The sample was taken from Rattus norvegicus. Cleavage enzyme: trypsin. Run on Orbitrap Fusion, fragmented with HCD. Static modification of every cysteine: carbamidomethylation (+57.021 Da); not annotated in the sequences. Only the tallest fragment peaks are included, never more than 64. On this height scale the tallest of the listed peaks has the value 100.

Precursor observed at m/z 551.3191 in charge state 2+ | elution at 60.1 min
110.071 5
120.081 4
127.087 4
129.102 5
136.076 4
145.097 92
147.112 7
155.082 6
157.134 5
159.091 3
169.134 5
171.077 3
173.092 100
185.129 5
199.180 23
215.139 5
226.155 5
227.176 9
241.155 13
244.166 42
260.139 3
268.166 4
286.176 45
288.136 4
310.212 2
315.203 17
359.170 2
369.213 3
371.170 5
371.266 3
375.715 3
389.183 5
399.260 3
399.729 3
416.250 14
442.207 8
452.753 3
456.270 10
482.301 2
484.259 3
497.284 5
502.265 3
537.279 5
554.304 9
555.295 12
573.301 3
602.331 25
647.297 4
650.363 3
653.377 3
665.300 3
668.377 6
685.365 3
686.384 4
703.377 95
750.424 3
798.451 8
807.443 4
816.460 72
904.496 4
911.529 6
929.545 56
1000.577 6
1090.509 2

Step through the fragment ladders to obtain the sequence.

Precursor record: m/z 551.3191 | charge 2+ | neutral mass 1100.624 Da.

From a start of water plus a proton (19.018), the y ions read from the C-terminal end:
y1 147.112: +128.094 = K
y2 244.166: +97.054 = P
y3 315.203: +71.037 = A
y4 416.250: +101.047 = T
y5 602.331: +186.081 = W
y6 703.377: +101.046 = T
y7 816.460: +113.083 = L/I
y8 929.545: +113.085 = L/I
y9 1000.577: +71.032 = A
From the last y ion up to MH+: 101.05 = T

b fragments, read from the N-terminus, starting with one proton (1.007):
b2 173.092: +172.085 = a gap consistent with A + T
b3 286.176: +113.084 = L/I
b4 399.260: +113.084 = L/I
b6 686.384: +287.124 = a gap consistent with M + R, or T + W

Peptide matched to the spectrum: TALLTWTAPK, computed mass 1100.623 Da. Note that the steps do not separate L from I.

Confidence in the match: high
Labelled peaks:
147.112  y1
244.166  y2
315.203  y3
416.250  y4
602.331  y5
703.377  y6
816.460  y7
929.545  y8
1000.577  y9
173.092  b2
286.176  b3
399.260  b4
686.384  b6
129.102  y1-H2O
226.155  y2-H2O
685.365  y6-H2O
798.451  y7-H2O
399.729  y7-H2O++
911.529  y8-H2O
456.270  y8-H2O++
155.082  b2-H2O
268.166  b3-H2O
482.301  b5-H2O
668.377  b6-H2O
145.097  a2
371.266  a4
157.134  int. AL-CO
185.129  int. AL
199.180  int. LL-CO
215.139  int. LT
227.176  int. LL
260.139  int. TW-CO
288.136  int. TW
359.170  int. WTA
371.170  int. TWT-H2O
389.183  int. TWT
502.265  int. LTWT
159.091  immonium W